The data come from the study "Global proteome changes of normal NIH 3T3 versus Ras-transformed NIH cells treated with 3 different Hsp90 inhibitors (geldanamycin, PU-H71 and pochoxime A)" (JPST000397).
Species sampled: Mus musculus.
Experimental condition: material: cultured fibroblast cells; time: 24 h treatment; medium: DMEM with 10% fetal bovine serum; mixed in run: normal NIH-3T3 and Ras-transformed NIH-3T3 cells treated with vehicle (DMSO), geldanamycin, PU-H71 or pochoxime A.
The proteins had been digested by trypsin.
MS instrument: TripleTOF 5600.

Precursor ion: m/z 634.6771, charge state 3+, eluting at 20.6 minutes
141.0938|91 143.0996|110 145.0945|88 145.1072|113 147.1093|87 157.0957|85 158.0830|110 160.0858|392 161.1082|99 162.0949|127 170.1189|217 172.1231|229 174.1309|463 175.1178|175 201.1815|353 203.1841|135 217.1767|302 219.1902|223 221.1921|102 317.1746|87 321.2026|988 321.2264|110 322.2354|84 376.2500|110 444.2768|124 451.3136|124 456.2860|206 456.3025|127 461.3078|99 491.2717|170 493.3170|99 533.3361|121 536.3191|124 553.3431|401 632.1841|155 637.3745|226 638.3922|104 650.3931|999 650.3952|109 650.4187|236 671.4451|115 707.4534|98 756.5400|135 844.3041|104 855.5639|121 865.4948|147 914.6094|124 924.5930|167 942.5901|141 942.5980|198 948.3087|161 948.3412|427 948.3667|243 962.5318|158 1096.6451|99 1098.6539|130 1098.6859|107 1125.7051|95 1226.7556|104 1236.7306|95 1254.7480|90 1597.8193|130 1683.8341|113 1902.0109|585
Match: (+304.21)-ADWSSLSRDEK(+304.21) (confidence 0.90)
Theoretical neutral mass: 1901.0104 Da
Mass error: -0.5 ppm
Bond coverage: 3 of 10
From protein: Cytochrome c oxidase subunit 4 isoform 1, mitochondrial (Cox4i1, P19783)
Position in protein: 68-78
Taxon: Mus musculus
Residues whose order the peaks leave open: W3-E10
Peak identities: b1 = 376.2500, y1 = 451.3136, b2 = 491.2717, p = 1902.0109
Likely interfering peptide: (+304.21)-RPLIASPSQPPPALR, 3+, precursor 635.38. Ions: y1 = 175.1178, y5 = 553.3431, y6 = 650.3952, y8 = 865.4948, b6 = 942.5980, b9 = 1254.7480